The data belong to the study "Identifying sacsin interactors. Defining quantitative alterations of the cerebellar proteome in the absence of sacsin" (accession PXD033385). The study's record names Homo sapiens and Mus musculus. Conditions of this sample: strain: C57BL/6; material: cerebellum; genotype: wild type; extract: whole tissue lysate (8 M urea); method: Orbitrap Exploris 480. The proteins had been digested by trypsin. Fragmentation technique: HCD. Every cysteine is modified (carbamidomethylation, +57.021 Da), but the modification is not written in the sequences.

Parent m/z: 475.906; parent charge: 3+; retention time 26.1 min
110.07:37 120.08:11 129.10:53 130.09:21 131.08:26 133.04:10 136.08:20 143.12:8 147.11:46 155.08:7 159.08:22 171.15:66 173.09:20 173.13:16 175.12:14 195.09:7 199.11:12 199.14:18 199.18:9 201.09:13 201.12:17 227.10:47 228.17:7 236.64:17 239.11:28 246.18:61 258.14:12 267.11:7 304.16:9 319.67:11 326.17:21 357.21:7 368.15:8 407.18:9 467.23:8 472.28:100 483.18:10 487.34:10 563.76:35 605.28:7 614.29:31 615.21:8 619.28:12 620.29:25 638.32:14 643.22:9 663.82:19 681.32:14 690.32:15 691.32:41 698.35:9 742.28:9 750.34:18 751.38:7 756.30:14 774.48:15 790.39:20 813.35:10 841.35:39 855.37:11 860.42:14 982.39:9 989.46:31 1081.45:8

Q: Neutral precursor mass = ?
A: A neutral mass of 1424.696 Da follows from (m/z − 1.00728) × 3.

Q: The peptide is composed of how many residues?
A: The peptide is 12 residues long.

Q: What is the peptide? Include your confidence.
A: VVTHEDCIPEVK (0.99)

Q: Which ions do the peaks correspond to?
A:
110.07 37 H immonium
120.08 11 ?
129.10 53 y1-H2O
130.09 21 y1-NH3
131.08 26 ?
133.04 10 C(cam) immonium
136.08 20 ?
143.12 8 ?
147.11 46 y1
155.08 7 ?
159.08 22 ?
171.15 66 a2
173.09 20 ?
173.13 16 int(VT-CO)
175.12 14 ?
195.09 7 ?
199.11 12 int(PE-CO)
199.14 18 b2
199.18 9 ?
201.09 13 ?
201.12 17 int(VT)
227.10 47 int(PE)
228.17 7 y2-H2O
236.64 17 y4(2+)
239.11 28 int(TH)
246.18 61 y2
258.14 12 ?
267.11 7 int(HE)
304.16 9 ?
319.67 11 ?
326.17 21 int(PEV)
357.21 7 y3-H2O
368.15 8 ?
407.18 9 ?
467.23 8 ?
472.28 100 y4
483.18 10 int(THED)
487.34 10 ?
563.76 35 y9(2+)
605.28 7 y10-H2O(2+)
614.29 31 y10(2+)
615.21 8 ?
619.28 12 ?
620.29 25 ?
638.32 14 ?
643.22 9 ?
663.82 19 y11(2+)
681.32 14 b6
690.32 15 ?
691.32 41 ?
698.35 9 ?
742.28 9 ?
750.34 18 ?
751.38 7 ?
756.30 14 ?
774.48 15 ?
790.39 20 ?
813.35 10 a7
841.35 39 b7
855.37 11 ?
860.42 14 y7
982.39 9 ?
989.46 31 y8
1081.45 8 ?